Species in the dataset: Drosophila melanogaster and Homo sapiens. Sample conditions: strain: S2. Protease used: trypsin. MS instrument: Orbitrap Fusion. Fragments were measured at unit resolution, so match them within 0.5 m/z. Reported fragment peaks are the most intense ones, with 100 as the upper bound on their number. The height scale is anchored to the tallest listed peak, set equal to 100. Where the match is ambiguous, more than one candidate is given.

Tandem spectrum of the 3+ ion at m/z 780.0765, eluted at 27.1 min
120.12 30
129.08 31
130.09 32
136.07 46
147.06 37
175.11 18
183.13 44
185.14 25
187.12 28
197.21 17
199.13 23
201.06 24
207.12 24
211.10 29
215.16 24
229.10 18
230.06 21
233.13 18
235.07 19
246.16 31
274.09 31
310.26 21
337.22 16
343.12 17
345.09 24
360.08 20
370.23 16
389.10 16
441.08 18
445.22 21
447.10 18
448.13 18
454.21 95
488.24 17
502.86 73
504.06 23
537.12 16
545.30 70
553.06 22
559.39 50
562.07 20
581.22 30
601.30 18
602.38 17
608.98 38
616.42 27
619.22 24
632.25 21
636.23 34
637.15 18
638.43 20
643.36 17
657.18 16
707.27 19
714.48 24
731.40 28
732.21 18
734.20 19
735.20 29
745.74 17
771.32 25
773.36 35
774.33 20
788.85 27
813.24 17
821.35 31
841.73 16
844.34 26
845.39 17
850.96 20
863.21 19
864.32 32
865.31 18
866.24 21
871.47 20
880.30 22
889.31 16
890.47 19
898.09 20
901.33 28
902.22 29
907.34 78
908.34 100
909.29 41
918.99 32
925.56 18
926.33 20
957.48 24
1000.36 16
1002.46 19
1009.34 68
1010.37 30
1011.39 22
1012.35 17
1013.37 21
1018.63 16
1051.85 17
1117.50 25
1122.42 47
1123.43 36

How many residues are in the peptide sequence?
It has 21 residues.

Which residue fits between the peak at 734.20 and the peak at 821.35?
Between the peaks lies a gap of 87.15, matching serine (S), for which the residue mass is 87.03.

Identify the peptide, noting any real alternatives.
C[+57.0215]IAVHPTQPLVLTSSDDMLIK, 0.99

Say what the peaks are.
  129.08 y1-H2O
  147.06 y1
  246.16 a2
  274.09 b2
  310.26 y5++
  345.09 b3
  454.21 b8++
  502.86 b9++
  559.39 b10++
  581.22 b5
  601.30 y5-H2O
  608.98 b11++
  619.22 y5
  734.20 y6
  821.35 y7
  889.31 b8-H2O
  907.34 b8
  908.34 y8
  909.29 y8 isotope
  1009.34 y9
  1010.37 y9 isotope
  1117.50 b10
  1122.42 y10
  1123.43 y10 isotope

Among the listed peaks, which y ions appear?
y1, y5, y6, y7, y8, y9 and y10.